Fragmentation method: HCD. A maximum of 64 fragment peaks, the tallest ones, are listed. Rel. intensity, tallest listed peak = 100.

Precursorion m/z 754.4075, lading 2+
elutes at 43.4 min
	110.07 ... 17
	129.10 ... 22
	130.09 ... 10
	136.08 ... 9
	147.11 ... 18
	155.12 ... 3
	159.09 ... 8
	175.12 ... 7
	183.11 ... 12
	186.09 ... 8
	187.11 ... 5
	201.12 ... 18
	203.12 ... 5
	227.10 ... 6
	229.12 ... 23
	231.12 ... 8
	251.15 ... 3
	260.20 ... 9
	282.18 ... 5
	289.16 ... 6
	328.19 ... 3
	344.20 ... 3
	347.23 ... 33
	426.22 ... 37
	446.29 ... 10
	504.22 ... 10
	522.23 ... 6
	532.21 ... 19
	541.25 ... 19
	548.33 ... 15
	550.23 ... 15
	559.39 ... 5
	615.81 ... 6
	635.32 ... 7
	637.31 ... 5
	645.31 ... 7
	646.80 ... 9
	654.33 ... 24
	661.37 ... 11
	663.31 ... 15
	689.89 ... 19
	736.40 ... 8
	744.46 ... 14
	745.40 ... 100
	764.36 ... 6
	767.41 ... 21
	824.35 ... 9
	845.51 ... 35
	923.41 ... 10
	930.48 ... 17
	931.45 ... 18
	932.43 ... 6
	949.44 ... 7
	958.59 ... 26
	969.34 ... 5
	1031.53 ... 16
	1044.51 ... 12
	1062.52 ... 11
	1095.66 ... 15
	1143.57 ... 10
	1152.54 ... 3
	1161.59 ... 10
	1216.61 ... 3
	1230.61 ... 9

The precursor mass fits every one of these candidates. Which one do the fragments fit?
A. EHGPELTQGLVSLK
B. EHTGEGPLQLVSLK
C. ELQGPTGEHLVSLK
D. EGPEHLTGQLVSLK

D - EGPEHLTGQLVSLK. Matching b and y ions: 15 for A, 9 for B, 9 for C and 18 for D.

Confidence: secure, 99%
Identified fragments: Imm-H = 110.07; y1-H2O = 129.10; y1-NH3 = 130.09; y1 = 147.11; internal SL-H2O = 183.11; internal GQ = 186.09; internal VS = 187.11; internal SL = 201.12; internal PE = 227.10; internal HL = 251.15; y2 = 260.20; y3 = 347.23; y4 = 446.29; a5 = 522.23; b5-H2O = 532.21; y10 2+ = 548.33; b5 = 550.23; y5 = 559.39; b12-H2O 2+ = 615.81; a6 = 635.32; b6-H2O = 645.31; y12 2+ = 661.37; b6 = 663.31; y13 2+ = 689.89; y7 = 744.46; p-H2O 2+ = 745.40; b7 = 764.36; y8 = 845.51; b9 = 949.44; y9 = 958.59; b10-H2O = 1044.51; b10 = 1062.52; y10 = 1095.66; b11-H2O = 1143.57; b11 = 1161.59; b12-H2O = 1230.61